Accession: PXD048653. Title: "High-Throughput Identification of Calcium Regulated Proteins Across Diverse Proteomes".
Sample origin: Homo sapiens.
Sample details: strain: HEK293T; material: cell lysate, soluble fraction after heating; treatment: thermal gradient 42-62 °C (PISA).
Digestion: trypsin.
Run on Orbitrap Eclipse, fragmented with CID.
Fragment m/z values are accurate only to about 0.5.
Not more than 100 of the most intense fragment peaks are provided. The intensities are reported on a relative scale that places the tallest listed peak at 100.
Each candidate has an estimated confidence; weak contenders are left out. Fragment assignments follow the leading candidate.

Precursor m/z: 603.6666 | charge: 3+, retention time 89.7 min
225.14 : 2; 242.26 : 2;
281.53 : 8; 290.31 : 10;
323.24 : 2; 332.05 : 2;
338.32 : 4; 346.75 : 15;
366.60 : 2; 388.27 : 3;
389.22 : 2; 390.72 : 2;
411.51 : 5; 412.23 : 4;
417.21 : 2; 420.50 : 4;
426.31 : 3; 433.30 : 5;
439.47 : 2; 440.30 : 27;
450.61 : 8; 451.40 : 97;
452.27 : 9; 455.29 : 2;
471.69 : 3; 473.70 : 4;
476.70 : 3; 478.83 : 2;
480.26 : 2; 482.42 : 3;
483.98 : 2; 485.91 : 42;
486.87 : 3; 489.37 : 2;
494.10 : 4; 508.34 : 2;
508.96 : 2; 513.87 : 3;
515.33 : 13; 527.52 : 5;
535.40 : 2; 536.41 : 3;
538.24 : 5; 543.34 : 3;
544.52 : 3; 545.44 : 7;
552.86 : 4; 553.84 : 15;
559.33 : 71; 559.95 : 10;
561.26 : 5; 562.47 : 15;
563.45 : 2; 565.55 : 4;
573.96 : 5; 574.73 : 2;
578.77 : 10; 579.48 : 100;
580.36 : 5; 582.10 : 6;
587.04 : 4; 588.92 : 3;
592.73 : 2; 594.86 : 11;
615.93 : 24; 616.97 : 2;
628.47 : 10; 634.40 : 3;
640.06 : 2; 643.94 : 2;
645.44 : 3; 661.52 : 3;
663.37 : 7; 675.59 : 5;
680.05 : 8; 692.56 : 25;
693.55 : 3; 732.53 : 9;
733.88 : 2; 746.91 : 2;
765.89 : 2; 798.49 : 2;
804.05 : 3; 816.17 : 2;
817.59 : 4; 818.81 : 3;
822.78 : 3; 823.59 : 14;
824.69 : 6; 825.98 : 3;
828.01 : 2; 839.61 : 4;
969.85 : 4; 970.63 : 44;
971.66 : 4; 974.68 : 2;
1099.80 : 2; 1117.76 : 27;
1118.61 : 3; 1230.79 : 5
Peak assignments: {"y1 +K[TMTpro]": 451.40, "y2 +Q": 579.48, "y2(2+)": 290.31, "y3 +L": 692.56, "y3(2+)": 346.75, "y4 +F": 839.61, "y4(2+)": 420.50, "y6(2+) +C[Carbamidomethyl]F": 573.96, "b1 +[TMTpro]-Q": 433.30, "b4 +TEC[Carbamidomethyl]": 823.59, "b5 +F": 970.63, "b5(2+)": 485.91, "b6 +F": 1117.76, "b6(2+)": 559.33, "b7 +L": 1230.79, "b7(2+)": 615.93, "y2-17": 562.47, "y3-17": 675.59, "b3-18": 645.44, "y1 isotope": 452.27, "y2-17 isotope": 563.45, "y2 isotope": 580.36, "y3 isotope": 693.55, "b4 isotope": 824.69, "b5 isotope": 971.66, "b6 isotope": 1118.61}
ID: [TMTpro]-QTEC[Carbamidomethyl]FFLQK[TMTpro] (confidence 0.99)
Modified residues: a TMTpro tag on the N-terminus, carbamidomethylation on C4 and a TMTpro tag on K9; Error: -0.5 ppm; Intensity explained: 63%; Source protein: Mediator of RNA polymerase II transcription subunit 28 (MED28, Q9H204)